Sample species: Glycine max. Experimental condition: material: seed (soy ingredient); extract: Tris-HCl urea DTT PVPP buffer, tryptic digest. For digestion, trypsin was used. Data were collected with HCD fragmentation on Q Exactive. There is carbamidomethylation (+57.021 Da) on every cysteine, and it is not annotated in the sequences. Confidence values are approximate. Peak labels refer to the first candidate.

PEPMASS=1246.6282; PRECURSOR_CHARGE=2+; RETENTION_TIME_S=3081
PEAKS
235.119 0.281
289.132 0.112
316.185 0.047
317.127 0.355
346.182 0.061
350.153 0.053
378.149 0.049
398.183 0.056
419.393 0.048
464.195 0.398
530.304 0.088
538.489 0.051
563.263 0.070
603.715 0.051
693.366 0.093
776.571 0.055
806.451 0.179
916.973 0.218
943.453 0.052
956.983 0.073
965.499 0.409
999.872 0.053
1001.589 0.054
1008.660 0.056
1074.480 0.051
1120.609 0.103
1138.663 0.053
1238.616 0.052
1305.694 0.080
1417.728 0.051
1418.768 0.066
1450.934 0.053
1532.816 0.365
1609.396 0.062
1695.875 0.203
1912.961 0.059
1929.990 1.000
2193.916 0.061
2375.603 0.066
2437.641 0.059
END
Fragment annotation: y3 = 346.182; y5 = 530.304; y6 = 693.366; y7 = 806.451; y10 = 1120.609; y12 = 1305.694; y13 = 1418.768; y14 = 1532.816; y15 = 1695.875; y16²⁺ = 916.973; y17 = 1929.990; y17²⁺ = 965.499; b3 = 317.127; b4 = 464.195; b5 = 563.263; b9 = 1074.480; y17-NH3 = 1912.961; y17-NH3²⁺ = 956.983; a3 = 289.132; internal PH = 235.119; internal AMF = 350.153; internal PHY = 398.183
Call: NAMFVPHYNLNANSIIYALNGR
Probability correct: 99%
Chemical formula: C112H170N32O31S
Calculated monoisotopic mass: 2491.2430 Da
Stretches of unproven order: N1-M3, N11-A12, N13-I15, A18-L19, N20-R22